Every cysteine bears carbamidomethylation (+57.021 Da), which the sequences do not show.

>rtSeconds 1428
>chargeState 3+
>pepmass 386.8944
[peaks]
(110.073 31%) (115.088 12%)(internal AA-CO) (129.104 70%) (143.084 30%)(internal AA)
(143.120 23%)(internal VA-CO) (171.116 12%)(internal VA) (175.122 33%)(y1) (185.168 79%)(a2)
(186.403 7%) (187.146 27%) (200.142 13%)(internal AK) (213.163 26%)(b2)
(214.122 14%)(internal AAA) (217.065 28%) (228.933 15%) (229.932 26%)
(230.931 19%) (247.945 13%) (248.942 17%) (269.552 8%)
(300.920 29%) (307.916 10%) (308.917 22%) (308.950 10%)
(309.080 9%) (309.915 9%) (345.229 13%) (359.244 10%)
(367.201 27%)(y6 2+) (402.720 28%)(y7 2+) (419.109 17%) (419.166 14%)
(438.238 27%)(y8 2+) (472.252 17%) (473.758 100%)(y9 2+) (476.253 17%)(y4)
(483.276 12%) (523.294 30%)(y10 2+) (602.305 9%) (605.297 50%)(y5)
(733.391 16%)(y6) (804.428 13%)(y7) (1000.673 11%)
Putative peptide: IVAAAKEEATR - high, 99%
Modifications: none | Elemental formula: C49H87N15O17 | Share of listed intensity explained: 55% | Bond coverage: 8 of 10 | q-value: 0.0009 | From protein: ATP synthase subunit b (atpF, A0A2X0QP91) | Organism: Brochothrix thermosphacta | Neutral mass: 1157.661 Da | Stretches of unproven order: E8-T10

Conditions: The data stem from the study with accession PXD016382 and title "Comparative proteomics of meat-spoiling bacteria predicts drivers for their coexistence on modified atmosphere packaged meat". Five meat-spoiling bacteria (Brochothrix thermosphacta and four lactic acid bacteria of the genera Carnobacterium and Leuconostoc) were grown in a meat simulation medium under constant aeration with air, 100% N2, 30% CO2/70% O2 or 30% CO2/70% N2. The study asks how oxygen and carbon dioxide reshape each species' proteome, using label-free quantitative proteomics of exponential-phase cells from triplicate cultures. The sample: material: bacterial cells; medium: meat simulation medium; time: exponential growth phase. The proteins underwent trypsin digestion. The peptide ions were fragmented by HCD; the mass spectrometer was Q Exactive HF-X.